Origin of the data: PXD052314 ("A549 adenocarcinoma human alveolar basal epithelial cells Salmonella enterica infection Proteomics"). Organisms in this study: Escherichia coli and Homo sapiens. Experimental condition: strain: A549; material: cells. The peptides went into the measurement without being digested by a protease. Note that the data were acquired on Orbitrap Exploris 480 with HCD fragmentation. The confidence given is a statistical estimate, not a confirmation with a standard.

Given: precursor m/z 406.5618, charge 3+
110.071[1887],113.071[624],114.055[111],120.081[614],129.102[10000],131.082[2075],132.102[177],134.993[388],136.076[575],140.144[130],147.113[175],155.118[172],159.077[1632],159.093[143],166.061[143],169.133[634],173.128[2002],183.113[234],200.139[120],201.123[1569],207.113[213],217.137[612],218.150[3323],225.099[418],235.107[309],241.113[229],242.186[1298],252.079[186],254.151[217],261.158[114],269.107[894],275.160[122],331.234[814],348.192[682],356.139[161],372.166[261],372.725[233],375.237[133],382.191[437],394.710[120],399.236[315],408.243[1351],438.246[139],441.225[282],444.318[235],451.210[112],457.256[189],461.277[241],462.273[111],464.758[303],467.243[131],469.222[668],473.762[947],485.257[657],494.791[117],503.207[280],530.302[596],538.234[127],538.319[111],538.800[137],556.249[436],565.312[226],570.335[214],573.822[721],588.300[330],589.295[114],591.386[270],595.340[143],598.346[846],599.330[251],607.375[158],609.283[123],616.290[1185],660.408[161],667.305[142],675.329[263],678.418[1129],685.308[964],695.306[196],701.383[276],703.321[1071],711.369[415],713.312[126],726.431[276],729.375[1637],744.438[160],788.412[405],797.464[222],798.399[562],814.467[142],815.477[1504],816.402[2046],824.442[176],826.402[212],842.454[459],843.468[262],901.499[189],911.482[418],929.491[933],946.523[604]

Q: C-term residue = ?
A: A, that is, alanine.

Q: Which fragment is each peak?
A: 218.150 = y_2+ +KA, 331.234 = y_3+ +L, 444.318 = y_4+ +I, 591.386 = y_5+ +F, 678.418 = y_6+ +S, 815.477 = y_7+ +H, 408.243 = y_7++, 946.523 = y_8+ +M, 473.762 = y_8++, 530.302 = y_9++ +L, 573.822 = y_10++ +S, 159.077 = b_2+ +AS, 200.139 = y_2-H2O+, 201.123 = y_2-NH3+, 660.408 = y_6-H2O+, 797.464 = y_7-H2O+, 399.236 = y_7-H2O++, 929.491 = y_8-NH3+, 464.758 = y_8-H2O++, 565.312 = y_10-NH3++, 254.151 = b_3-H2O+, 609.283 = b_6-H2O+, 131.082 = a_2+, 348.192 = SFI internal, 356.139 = MHS internal, 372.166 = HSF internal, 382.191 = LMH internal, 461.277 = SFIL internal, 469.222 = SLMH internal, 503.207 = MHSF internal, 110.071 = imm H, 120.081 = imm F

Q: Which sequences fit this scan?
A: ASLMHSFILKA, secure, 99%

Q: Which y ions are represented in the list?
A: y2, y3, y4, y5, y6, y7, y8, y9 and y10.

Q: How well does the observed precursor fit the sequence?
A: That is an error of -0.2 ppm, since the calculated m/z is 406.5619.